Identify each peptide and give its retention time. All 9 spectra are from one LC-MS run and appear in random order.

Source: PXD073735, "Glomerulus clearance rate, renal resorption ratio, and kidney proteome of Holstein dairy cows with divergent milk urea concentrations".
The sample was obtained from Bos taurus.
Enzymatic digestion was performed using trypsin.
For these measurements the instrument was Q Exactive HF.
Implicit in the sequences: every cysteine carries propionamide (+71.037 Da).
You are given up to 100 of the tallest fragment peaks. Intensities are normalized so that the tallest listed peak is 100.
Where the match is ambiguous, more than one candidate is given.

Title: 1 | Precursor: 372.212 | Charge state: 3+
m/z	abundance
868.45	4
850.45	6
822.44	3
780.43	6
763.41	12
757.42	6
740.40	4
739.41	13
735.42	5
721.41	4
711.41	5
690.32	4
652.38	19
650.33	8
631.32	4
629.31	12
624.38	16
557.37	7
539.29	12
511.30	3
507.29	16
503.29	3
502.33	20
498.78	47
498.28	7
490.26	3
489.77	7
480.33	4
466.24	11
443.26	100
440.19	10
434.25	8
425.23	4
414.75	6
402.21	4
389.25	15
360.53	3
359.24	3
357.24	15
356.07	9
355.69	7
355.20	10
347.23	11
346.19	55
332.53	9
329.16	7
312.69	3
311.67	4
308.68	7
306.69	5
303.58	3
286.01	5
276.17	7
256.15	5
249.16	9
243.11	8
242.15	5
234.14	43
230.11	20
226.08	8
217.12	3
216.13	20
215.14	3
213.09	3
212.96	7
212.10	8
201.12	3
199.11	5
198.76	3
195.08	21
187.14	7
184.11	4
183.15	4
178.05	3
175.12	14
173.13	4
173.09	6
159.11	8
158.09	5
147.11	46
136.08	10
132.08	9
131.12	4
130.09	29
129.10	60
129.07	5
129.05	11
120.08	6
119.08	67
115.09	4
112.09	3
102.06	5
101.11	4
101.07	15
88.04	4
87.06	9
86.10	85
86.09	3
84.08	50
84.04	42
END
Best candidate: TQGDRPLLSK
Certainty: very strong
Assignments: immonium Q-NH3 at 84.04 | immonium K-NH3 at 84.08 | immonium L/I at 86.10 | immonium D at 88.04 | immonium Q at 101.07 | immonium K at 101.11 | immonium R-NH3 at 112.09 | y1-H2O+ at 129.10 | y1-NH3+ at 130.09 | y1+ at 147.11 | b2-H2O+ at 212.10 | b2-NH3+ at 213.09 | y2-H2O+ at 216.13 | y2-NH3+ at 217.12 | b2+ at 230.11 | y2+ at 234.14 | int GDR at 329.16 | y3+ at 347.23 | y6++ at 357.24 | y7++ at 414.75 | y8++ at 443.26 | int RPLL at 480.33 | y9-H2O++ at 498.28 | y9-NH3++ at 498.78 | y9++ at 507.29 | y5+ at 557.37
Elution time: 17.6 minutes

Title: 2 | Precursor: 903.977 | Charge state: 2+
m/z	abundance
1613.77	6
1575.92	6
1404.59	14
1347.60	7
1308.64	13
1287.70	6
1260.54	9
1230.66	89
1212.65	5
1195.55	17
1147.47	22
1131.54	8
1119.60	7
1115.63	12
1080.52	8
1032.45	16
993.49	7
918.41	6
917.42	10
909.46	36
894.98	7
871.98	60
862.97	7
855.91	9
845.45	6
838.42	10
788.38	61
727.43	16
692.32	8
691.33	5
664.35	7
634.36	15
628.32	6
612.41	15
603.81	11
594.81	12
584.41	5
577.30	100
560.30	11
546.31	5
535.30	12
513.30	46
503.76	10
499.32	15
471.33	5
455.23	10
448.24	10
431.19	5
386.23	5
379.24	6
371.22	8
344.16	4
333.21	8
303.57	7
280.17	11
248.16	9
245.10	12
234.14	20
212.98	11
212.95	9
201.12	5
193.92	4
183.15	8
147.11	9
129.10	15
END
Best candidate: KGSLLIDSSTIDPM[+15.9949]VSK
Certainty: very strong
Assignments: y1-H2O+ at 129.10 | y1+ at 147.11 | int SL at 201.12 | y2+ at 234.14 | int PM[+15.9949] at 245.10 | y3+ at 333.21 | int PM[+15.9949]V at 344.16 | b4+ at 386.23 | a5+ at 471.33 | b5+ at 499.32 | y5-CH4SO+ at 513.30 | y5+ at 577.30 | a6+ at 584.41 | b6+ at 612.41 | y6-CH4SO+ at 628.32 | b13++ at 664.35 | y6+ at 692.32 | b7+ at 727.43 | y7-NH3+ at 788.38 | parent-CH4SO++ at 871.98 | parent-H2O++ at 894.98 | y9+ at 993.49 | y10+ at 1080.52 | b11+ at 1115.63 | y11-CH4SO+ at 1131.54 | y11+ at 1195.55 | b12-H2O+ at 1212.65 | b12+ at 1230.66 | y12+ at 1308.64
Elution time: 52.5 minutes

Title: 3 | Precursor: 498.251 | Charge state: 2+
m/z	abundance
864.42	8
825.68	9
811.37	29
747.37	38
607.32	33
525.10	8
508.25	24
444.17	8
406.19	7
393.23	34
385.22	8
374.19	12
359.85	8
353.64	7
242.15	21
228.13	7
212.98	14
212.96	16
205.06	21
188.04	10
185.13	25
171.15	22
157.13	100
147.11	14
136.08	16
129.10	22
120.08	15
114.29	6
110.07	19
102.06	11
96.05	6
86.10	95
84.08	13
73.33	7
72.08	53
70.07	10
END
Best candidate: ALGM[+15.9949]VDAFR
Certainty: very strong
Assignments: immonium V at 72.08 | immonium L/I at 86.10 | immonium F at 120.08 | a2+ at 157.13 | b2+ at 185.13 | int GM[+15.9949] at 205.06 | b3+ at 242.15 | y7-CH4SO++ at 374.19 | y3+ at 393.23 | y7++ at 406.19 | y4+ at 508.25 | y5+ at 607.32 | y7-CH4SO+ at 747.37 | y7+ at 811.37
Elution time: 41.9 minutes

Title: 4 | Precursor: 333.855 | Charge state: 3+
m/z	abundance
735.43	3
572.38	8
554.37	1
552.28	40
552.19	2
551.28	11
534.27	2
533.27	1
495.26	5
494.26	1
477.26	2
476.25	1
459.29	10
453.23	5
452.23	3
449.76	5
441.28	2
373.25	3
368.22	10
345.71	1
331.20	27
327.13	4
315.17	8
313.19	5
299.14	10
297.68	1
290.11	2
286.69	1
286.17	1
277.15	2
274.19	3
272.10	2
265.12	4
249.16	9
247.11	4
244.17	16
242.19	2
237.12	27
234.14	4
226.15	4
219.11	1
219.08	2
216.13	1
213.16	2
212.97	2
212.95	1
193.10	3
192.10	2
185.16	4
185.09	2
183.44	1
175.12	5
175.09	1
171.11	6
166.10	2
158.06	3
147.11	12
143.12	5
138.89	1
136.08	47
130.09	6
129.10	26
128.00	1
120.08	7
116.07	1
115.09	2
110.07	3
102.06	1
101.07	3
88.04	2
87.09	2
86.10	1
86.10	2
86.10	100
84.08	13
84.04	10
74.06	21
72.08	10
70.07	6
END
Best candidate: TYYLKPSK
Certainty: very strong
Assignments: immonium P at 70.07 | y1++ at 74.06 | immonium K-NH3 at 84.08 | immonium L/I at 86.10 | y1-H2O+ at 129.10 | y1-NH3+ at 130.09 | immonium Y at 136.08 | y1+ at 147.11 | y3++ at 166.10 | int PS at 185.09 | y2-H2O+ at 216.13 | int KP at 226.15 | y2+ at 234.14 | a2+ at 237.12 | int LK at 242.19 | b2-H2O+ at 247.11 | int YL-CO at 249.16 | b2+ at 265.12 | int YL at 277.15 | y5++ at 286.69 | int YY-CO at 299.14 | y3-H2O+ at 313.19 | int YY at 327.13 | y3+ at 331.20 | y6++ at 368.22 | y4-H2O+ at 441.28 | y7++ at 449.76 | y4+ at 459.29 | y5-H2O+ at 554.37 | y5+ at 572.38 | y6+ at 735.43
Elution time: 17.6 minutes

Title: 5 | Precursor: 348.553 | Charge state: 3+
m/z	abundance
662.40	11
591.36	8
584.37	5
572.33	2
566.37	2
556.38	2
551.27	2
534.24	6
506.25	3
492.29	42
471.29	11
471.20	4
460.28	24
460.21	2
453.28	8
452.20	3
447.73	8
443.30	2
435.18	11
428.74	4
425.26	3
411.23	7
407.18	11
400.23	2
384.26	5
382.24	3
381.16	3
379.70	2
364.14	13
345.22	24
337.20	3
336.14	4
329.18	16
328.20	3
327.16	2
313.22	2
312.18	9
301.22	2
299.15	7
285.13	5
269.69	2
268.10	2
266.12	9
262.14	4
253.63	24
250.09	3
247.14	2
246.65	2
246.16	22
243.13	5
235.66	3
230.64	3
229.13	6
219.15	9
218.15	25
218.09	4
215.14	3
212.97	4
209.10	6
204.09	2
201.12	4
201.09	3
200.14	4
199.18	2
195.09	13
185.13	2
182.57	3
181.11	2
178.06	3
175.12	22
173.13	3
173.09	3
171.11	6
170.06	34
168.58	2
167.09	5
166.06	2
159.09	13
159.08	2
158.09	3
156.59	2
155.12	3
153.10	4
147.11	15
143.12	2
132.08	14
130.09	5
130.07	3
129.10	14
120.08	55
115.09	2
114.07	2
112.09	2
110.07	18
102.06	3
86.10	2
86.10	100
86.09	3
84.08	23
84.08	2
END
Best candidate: KLAASLLEAK
Certainty: very strong
Assignments: immonium K-NH3 at 84.08 | immonium L/I at 86.10 | immonium E at 102.06 | y1-H2O+ at 129.10 | y1-NH3+ at 130.09 | y1+ at 147.11 | y2-H2O+ at 200.14 | y2-NH3+ at 201.12 | y2+ at 218.15 | y4++ at 230.64 | b3+ at 313.22 | y3-H2O+ at 329.18 | b4+ at 384.26 | a5+ at 443.30 | b5-H2O+ at 453.28 | y4+ at 460.28 | b5+ at 471.29 | a6+ at 556.38 | b6-H2O+ at 566.37 | b6+ at 584.37
Elution time: 32.9 minutes

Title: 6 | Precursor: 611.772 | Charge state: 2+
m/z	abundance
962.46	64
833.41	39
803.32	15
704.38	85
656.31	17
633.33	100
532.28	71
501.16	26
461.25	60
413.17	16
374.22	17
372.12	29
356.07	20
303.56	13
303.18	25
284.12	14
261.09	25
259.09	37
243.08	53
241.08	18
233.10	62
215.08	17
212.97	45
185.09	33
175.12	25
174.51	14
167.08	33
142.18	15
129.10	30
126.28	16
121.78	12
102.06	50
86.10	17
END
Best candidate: EMEEATASAQR
Certainty: very strong
Assignments: a1+ at 102.06 | y1+ at 175.12 | a2+ at 233.10 | int EE-H2O at 241.08 | b2-H2O+ at 243.08 | int EE at 259.09 | b2+ at 261.09 | y2+ at 303.18 | b3-H2O+ at 372.12 | y3+ at 374.22 | y4+ at 461.25 | b4-H2O+ at 501.16 | y5+ at 532.28 | y6+ at 633.33 | y7+ at 704.38 | y8+ at 833.41 | y9+ at 962.46
Elution time: 16.7 minutes

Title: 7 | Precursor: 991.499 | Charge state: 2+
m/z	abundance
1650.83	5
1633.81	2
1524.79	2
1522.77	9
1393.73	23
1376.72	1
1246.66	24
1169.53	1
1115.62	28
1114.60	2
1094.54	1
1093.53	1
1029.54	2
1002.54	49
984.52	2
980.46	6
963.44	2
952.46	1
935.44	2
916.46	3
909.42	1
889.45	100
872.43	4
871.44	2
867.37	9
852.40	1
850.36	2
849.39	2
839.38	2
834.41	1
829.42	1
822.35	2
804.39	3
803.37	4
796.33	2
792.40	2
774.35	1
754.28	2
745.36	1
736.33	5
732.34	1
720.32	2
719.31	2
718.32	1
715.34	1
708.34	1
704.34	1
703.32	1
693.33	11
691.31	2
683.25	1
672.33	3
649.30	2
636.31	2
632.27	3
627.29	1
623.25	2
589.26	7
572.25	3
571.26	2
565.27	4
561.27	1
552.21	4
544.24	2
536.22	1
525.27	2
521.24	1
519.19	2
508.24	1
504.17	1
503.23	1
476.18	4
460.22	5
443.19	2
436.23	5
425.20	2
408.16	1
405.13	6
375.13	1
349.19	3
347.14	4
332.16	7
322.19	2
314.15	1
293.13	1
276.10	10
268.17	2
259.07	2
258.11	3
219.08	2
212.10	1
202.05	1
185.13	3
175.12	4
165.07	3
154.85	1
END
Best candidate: LAM[+15.9949]QEFMILPVGAENFR
Certainty: very strong
Assignments: y1+ at 175.12 | b2+ at 185.13 | int AM[+15.9949] at 219.08 | int QE at 258.11 | b3-CH4SO+ at 268.17 | int M[+15.9949]Q at 276.10 | b3-H2O+ at 314.15 | y2+ at 322.19 | b3+ at 332.16 | int AM[+15.9949]Q at 347.14 | int EFM at 408.16 | y3+ at 436.23 | b4+ at 460.22 | int AM[+15.9949]QE at 476.18 | int EFMI at 521.24 | int QEFM at 536.22 | int M[+15.9949]QEF at 552.21 | a5+ at 561.27 | y4+ at 565.27 | b5-H2O+ at 571.26 | b5+ at 589.26 | y5+ at 636.31 | b6-CH4SO+ at 672.33 | y6+ at 693.33 | a6+ at 708.34 | b6-H2O+ at 718.32 | b6-NH3+ at 719.31 | b6+ at 736.33 | y7+ at 792.40 | b7-CH4SO+ at 803.37 | a7+ at 839.38 | b7+ at 867.37 | y8-H2O+ at 871.44 | y8-NH3+ at 872.43 | y8+ at 889.45 | b8-CH4SO+ at 916.46 | a8+ at 952.46 | b8+ at 980.46 | y9-H2O+ at 984.52 | y9+ at 1002.54 | b9-CH4SO+ at 1029.54 | y10+ at 1115.62 | y11+ at 1246.66 | y12+ at 1393.73 | y13+ at 1522.77 | y14-NH3+ at 1633.81 | y14+ at 1650.83
Elution time: 78.7 minutes

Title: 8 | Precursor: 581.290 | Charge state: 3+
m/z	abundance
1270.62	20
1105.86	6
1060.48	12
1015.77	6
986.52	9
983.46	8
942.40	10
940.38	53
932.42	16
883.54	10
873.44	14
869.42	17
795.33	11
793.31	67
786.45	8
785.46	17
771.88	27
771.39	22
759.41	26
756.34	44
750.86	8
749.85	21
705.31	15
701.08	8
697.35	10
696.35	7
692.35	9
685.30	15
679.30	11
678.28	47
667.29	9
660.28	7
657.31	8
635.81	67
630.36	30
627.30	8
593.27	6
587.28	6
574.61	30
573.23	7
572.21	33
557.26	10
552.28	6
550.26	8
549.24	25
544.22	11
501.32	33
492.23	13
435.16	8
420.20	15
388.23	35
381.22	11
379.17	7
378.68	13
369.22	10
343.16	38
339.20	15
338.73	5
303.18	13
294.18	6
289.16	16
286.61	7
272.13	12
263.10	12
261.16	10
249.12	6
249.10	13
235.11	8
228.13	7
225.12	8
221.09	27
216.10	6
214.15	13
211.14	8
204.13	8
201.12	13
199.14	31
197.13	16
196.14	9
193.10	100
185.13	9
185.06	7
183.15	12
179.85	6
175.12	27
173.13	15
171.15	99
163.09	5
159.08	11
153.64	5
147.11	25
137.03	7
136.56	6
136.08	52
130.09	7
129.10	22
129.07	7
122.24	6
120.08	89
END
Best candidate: [-17.0265]-QHADHLALNEEIVNR
Certainty: very strong
Assignments: y1+ at 175.12 | b2+ at 249.10 | y2-NH3+ at 272.13 | b5++ at 286.61 | y2+ at 289.16 | b6++ at 343.16 | b7++ at 378.68 | y3+ at 388.23 | b4+ at 435.16 | b9++ at 492.23 | y4+ at 501.32 | a5+ at 544.22 | b5+ at 572.21 | y5+ at 630.36 | b6-H2O+ at 667.29 | b6+ at 685.30 | b7+ at 756.34 | y6+ at 759.41 | b8+ at 869.42 | y7+ at 873.44 | b9+ at 983.46 | y8+ at 986.52
Probable co-eluting peptide: GYFDEEMNR/2 at m/z 580.74, with b2+ at 221.09 | y3+ at 420.20 | y4+ at 549.24 | y5+ at 678.28 | y6+ at 793.31 | y7+ at 940.38
Elution time: 44.8 minutes

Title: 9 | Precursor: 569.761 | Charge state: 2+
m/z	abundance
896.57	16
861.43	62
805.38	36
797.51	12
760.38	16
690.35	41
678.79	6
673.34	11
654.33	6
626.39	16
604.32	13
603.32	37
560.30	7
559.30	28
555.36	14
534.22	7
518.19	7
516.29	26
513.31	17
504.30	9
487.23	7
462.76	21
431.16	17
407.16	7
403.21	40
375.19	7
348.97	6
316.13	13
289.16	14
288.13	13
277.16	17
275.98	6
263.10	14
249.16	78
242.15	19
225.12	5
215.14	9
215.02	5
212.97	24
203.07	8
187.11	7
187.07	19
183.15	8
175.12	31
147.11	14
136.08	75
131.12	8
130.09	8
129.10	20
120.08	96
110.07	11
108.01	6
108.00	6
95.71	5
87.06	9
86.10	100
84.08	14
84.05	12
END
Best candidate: EGFDSSINNR
Certainty: very strong
Assignments: immonium E-H2O at 84.05 | immonium L/I at 86.10 | immonium N at 87.06 | immonium F at 120.08 | y1+ at 175.12 | b2+ at 187.07 | int DS at 203.07 | int FD at 263.10 | y2+ at 289.16 | b3-H2O+ at 316.13 | y3+ at 403.21 | int GFDS at 407.16 | b4-H2O+ at 431.16 | y4+ at 516.29 | b5-H2O+ at 518.19 | y5+ at 603.32 | y6+ at 690.35 | y7+ at 805.38
Elution time: 29.9 minutes